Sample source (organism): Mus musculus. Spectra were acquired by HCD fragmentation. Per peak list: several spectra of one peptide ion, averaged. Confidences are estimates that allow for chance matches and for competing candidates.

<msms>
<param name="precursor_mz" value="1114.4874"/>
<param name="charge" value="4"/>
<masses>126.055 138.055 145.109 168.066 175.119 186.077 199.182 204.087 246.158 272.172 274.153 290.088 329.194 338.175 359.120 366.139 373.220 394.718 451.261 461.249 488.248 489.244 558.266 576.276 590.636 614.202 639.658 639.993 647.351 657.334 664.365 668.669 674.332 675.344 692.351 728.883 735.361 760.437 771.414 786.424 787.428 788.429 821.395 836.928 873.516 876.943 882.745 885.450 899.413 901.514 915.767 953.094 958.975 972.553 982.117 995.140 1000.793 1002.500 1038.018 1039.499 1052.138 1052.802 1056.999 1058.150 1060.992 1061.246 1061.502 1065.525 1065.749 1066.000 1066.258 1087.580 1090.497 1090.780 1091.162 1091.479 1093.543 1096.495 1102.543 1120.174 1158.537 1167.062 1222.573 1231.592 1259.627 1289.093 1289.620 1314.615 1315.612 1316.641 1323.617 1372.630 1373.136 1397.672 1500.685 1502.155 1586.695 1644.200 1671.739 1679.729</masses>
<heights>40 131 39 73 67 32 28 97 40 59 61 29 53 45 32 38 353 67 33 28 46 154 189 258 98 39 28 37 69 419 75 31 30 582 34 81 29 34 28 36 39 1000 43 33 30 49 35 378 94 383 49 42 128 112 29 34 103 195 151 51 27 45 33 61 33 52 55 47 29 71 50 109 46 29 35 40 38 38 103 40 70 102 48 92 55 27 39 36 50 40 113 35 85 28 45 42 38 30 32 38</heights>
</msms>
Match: (itraq4)-ESQSVLIADGDGS(ph)EVS(ph)DEEEASFPSEERK(itraq4)PGAGEDTPR 0.99
Chemical formula: C172[13C]6H282N48[15N]2O79P2
Monoisotopic mass: 4453.9203 Da
Matched intensity: 71%
Cleavages seen: 26 of 37
Organism: Mus musculus
Ion assignments:
145.11	whole tag
175.12	y1+
246.16	a1+
272.17	y2+
274.15	b1+
359.12	internal ADGD
373.22	y3+
461.25	a3+
488.25	y4+
489.24	b3+
576.28	b4+
590.64	y15+++
639.66	y16+++
639.99	y16+++ isotope
647.35	a5+
657.33	b5-H2O+
664.37	y11++
668.67	y17+++
675.34	b5+
692.35	y18+++
728.88	y12++
735.36	y19+++
760.44	a6+
788.43	b6+
821.40	y21+++
836.93	y14++
873.52	a7+
876.94	y15-NH3++
885.45	y15++
899.41	y9+
901.51	b7+
958.98	y16++
972.55	b8+
1002.50	y17++
1038.02	y18++
1087.58	b9+
1093.54	y19-H2O++
1102.54	y19++
1158.54	y20-NH3++
1167.06	y20++
1222.57	y21-H2O++
1231.59	y21++
1259.63	b11+
1289.09	y22++
1316.64	b12+
1323.62	y23-H3PO4++
1373.14	y24-H3PO4++